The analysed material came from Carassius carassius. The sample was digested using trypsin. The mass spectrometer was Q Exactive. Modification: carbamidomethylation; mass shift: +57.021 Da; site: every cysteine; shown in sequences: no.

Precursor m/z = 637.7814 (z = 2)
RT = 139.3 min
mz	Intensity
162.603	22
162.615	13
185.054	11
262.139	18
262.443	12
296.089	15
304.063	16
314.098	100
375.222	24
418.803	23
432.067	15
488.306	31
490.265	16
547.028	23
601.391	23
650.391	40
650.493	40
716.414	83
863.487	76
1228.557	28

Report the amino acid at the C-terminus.
Lysine, symbol K.

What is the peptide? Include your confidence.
{"S[Phospho]DEFDILLDK": 0.99}

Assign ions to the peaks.
262.139: y2
375.222: y3
488.306: y4
601.391: y5
716.414: y6
863.487: y7
185.054: b2-H3PO4
314.098: b3-H3PO4

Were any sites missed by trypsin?
No missed cleavages.